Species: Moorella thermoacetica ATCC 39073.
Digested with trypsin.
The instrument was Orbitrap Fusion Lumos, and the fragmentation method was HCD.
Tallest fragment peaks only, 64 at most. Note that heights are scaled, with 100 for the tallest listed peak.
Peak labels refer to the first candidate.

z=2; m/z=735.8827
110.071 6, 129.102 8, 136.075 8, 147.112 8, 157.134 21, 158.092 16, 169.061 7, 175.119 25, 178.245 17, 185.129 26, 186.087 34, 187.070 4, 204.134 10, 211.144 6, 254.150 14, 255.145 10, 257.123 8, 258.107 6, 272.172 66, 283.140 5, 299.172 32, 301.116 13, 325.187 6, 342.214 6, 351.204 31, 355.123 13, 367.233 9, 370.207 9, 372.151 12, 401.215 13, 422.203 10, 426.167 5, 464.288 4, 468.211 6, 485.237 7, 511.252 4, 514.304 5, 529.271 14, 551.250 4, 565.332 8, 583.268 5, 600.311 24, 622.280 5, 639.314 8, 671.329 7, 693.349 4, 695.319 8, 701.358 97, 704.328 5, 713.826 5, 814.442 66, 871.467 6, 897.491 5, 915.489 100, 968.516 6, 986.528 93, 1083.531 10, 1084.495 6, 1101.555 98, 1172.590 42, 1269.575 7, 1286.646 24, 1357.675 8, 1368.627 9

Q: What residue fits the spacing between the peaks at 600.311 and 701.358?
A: Difference 101.047, in line with threonine (T) (residue mass 101.048).

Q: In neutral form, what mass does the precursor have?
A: It comes to 1469.751 Da, via (m/z − 1.00728) × 2.

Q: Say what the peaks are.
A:
ion	m/z
a2	157.134
y1-NH3	158.092
y1	175.119
b2	185.129
internal AN	186.087
internal AD	187.070
y2-NH3	255.145
internal ANA	257.123
internal QE	258.107
y2	272.172
b3	299.172
internal NAD	301.116
a4	342.214
b4	370.207
internal ANAD	372.151
y3	401.215
b5-NH3	468.211
b5	485.237
y4	529.271
y5	600.311
b7-H2O	639.314
y6	701.358
y7	814.442
y8	915.489
y9-H2O	968.516
y9	986.528
y10	1101.555
y11	1172.590
y12	1286.646
y13	1357.675

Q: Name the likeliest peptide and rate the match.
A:
1. LANADATITAQEPR (firm, 99%)

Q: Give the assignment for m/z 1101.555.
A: The ion y10 gives the peak at m/z 1101.555; it corresponds to the last 10 residues (DATITAQEPR), charge 1+.

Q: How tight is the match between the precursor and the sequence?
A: With a calculated m/z of 735.8810, the error comes to +2.3 ppm.

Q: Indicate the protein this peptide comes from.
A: 2-C-methyl-D-erythritol 2,4-cyclodiphosphate synthase (ispF, Q2RFM1), residues 91 to 104.

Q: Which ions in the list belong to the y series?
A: y1, y2, y3, y4, y5, y6, y7, y8, y9, y10, y11, y12 and y13.